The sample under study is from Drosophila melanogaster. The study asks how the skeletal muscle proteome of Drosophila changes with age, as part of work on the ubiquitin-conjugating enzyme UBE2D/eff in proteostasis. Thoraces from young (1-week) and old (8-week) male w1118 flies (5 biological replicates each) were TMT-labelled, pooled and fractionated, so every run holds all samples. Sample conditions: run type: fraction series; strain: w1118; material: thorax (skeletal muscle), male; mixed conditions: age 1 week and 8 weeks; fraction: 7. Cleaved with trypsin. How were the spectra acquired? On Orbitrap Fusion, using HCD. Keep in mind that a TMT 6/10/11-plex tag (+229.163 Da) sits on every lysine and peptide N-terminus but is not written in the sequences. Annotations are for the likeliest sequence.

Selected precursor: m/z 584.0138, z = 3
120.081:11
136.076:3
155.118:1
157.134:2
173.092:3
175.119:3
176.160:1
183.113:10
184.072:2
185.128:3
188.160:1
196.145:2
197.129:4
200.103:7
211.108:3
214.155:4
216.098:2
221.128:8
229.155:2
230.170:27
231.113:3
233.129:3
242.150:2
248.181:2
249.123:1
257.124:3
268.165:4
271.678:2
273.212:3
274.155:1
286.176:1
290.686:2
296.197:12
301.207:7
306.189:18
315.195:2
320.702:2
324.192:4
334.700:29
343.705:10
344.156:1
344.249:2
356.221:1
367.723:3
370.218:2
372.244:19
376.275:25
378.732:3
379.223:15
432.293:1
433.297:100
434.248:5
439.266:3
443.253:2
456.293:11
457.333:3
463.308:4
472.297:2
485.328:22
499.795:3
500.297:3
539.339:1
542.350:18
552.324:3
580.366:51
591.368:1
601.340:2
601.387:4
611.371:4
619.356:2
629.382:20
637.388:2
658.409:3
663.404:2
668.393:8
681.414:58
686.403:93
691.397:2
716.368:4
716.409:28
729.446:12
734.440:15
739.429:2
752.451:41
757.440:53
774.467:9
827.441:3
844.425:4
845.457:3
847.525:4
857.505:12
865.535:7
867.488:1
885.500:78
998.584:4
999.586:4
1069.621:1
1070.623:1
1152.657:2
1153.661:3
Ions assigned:
376.275,y1 +K
433.297,y2 +G
580.366,y3 +F
290.686,y3^2+
681.414,y4 +T
752.451,y5 +A
865.535,y6 +I
301.207,b1 +A
372.244,b2 +A
485.328,b3 +L
542.350,b4 +G
629.382,b5 +S
686.403,b6 +G
757.440,b7 +A
885.500,b8 +Q
998.584,b9 +I
1069.621,b10 +A
663.404,y4-18
734.440,y5-18
367.723,y5-18^2+
847.525,y6-18
552.324,y9-18^2+
716.409,y13-18^2+
611.371,b5-18
668.393,b6-18
739.429,b7-18
867.488,b8-18
1152.657,b11-18
273.212,a1
344.249,a2
457.333,a3
601.387,a5
658.409,a6
729.446,a7
857.505,a8
157.134,int AL-28
173.092,int AT
185.128,int AL
200.103,int AQ
214.155,int QI-28
216.098,int SGA
221.128,int TF-28
231.113,int TF-18
242.150,int QI
249.123,int TF
257.124,int GAQ
268.165,int IAT-18
286.176,int IAT
344.156,int SGAQ
120.081,imm F
230.170,tag ion
999.586,b9 iso1
1070.623,b10 iso1
Interpretation: AALGSGAQIATFGK
Assignment confidence: 99%
PTMs: only the fixed ones; Calculated monoisotopic mass: 1749.0191 Da; Mass error: +0.3 ppm; Intensity explained: 79%; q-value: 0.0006; Protein: RE38146p (Dmel\CG8323, Q7JZE8); Neutral mass: 1749.020 Da; Order taken from the database: none